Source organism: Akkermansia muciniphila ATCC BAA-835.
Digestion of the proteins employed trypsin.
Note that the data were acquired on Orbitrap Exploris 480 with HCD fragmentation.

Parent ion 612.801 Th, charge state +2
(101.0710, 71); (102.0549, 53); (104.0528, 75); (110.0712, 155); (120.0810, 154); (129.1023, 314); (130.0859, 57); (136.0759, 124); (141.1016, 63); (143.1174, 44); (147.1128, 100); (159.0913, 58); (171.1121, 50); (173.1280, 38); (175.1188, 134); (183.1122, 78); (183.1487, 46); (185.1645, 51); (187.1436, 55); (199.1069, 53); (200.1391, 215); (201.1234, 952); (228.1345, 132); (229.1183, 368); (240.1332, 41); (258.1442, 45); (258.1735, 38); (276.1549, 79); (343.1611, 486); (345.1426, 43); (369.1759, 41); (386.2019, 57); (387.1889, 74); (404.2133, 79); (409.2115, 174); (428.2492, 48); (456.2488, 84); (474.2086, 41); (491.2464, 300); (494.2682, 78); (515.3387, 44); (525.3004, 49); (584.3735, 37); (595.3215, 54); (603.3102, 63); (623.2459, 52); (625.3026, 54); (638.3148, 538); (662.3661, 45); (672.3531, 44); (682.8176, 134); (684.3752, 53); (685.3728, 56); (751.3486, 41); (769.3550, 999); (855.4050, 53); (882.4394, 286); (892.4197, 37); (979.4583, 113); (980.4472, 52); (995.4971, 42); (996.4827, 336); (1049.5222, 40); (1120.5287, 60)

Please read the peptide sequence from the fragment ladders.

The uncharged mass of the precursor at m/z 612.801 (2+) is 1223.587 Da.

y series, C-terminal residue first, counted from water plus a proton (19.018):
y1 147.1128: +128.0950 = K
y2 276.1549: +129.0421 = E
y3 404.2133: +128.0584 = Q
y4 491.2464: +87.0331 = S
y5 638.3148: +147.0684 = F
y6 769.3550: +131.0402 = M
y7 882.4394: +113.0844 = L/I
y8 996.4827: +114.0433 = N
Last y -> MH+ (whole peptide): 228.11 = perhaps D + L/I, or E + V, or M + P (order unknown)

b-ion ladder, read starting at the N-terminus, from a single proton (1.007):
b2 229.1183: +228.1110 = perhaps D + L/I, or E + V, or M + P (order unknown)
b3 343.1611: +114.0428 = N
b4 456.2488: +113.0877 = L/I

Combined: {228.1110}NLMFSQEK. These steps give only the mass of each gap. I and L are not distinguished.

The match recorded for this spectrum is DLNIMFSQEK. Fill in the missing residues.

228.1110 Da is DL, whose residues add up to 228.111.
Its calculated mass is 1223.586 Da, and the precursor gives 1223.587.

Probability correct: 99%
Fragment ions:
ion	m/z
imm(Q)	101.07
imm(E)	102.05
imm(M)	104.05
imm(F)	120.08
y1-H2O	129.10
y1-NH3	130.09
y1	147.11
internal LN-CO	200.14
a2	201.12
internal LN	228.13
b2	229.12
y2-H2O	258.14
y2	276.15
b3	343.16
internal SQE	345.14
y3-H2O	386.20
y3-NH3	387.19
y3	404.21
a4	428.25
b4	456.25
y4	491.25
y5	638.31
y6-H2O	751.35
y6	769.36
y7	882.44
y8-NH3	979.46
y8	996.48